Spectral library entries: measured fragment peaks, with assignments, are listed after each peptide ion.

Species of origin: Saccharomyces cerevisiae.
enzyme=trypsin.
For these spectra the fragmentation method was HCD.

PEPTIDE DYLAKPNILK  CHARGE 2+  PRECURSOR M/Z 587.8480
101.071: 4
101.108: 8 (K immonium)
102.056: 6
110.072: 4
120.081: 7
129.103: 100 (y1-H2O)
130.087: 20 (y1-NH3)
136.076: 12 (Y immonium)
139.087: 5
147.114: 35 (y1)
159.092: 14
170.061: 4
173.129: 4
175.120: 4
186.124: 5
200.139: 7
201.124: 6
212.104: 5
228.136: 4
229.119: 6
240.135: 5
251.104: 39 (a2)
258.146: 34
260.198: 10 (y2)
270.161: 4
276.157: 27
279.099: 22 (b2)
298.158: 9
315.181: 5
316.133: 4
325.189: 9 (PNI internal)
329.145: 11
357.177: 8
374.241: 6
391.185: 18
430.176: 8
444.226: 5
448.800: 4 (y8 2+)
486.267: 6
504.271: 10
541.243: 5
543.255: 8
579.296: 8
584.380: 28 (y5)
617.350: 5
637.406: 5
643.358: 5
654.324: 8
671.350: 10 (b6-NH3)
677.386: 5
712.477: 11 (y6)
731.398: 14
783.516: 19 (y7)
784.532: 7
802.415: 6 (b7)
842.436: 7
860.444: 23
882.439: 5
890.499: 4
896.598: 10 (y8)
899.468: 18
915.493: 5 (b8)
1028.518: 4
1046.521: 32
Estimated probability: 0.99